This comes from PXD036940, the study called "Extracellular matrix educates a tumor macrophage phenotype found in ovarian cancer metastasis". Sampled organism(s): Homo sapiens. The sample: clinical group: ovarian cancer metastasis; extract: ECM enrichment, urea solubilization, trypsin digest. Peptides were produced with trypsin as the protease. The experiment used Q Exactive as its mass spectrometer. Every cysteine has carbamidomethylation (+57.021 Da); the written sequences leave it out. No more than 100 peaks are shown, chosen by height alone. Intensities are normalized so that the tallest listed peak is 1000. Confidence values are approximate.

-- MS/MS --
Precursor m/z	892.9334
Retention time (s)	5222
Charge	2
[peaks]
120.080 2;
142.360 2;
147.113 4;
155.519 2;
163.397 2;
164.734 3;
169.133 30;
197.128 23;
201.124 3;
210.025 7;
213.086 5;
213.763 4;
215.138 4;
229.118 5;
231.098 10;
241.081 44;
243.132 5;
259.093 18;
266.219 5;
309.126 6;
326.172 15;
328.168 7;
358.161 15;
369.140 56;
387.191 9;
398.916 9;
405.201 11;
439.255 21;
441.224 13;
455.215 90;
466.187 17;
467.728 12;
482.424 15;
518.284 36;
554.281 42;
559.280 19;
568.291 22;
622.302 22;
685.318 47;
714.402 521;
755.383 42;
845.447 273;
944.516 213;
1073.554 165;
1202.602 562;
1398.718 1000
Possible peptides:
* EEQPVEEVMPVLEEK	confident
Chemical formula: C77H125N17O29S
Error: -1.5 ppm
Share of listed intensity explained: 94%
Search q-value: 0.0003
Protein match: Staphylococcal nuclease domain-containing protein 1 (SND1, Q7KZF4)
Organism: Homo sapiens
Observed mass: 1783.852 Da
Cleavage: one end was not made by the enzyme
Labelled peaks:
y1+	147.113
y3+	405.201
y4+	518.284
y6+	714.402
y7+	845.447
y8+	944.516
y9+	1073.554
y10+	1202.602
y12+	1398.718
b2+	259.093
y3-H2O+	387.191
y13-NH3++	755.383
b2-H2O+	241.081
b3-H2O+	369.140
a2+	231.098
int. PV-CO	169.133
int. PV	197.128
int. VE-CO	201.124
int. VE	229.118
int. PVE	326.172
int. VMP	328.168
int. VEE	358.161
int. PVLE	439.255
int. PVEE	455.215
int. PVEEV	554.281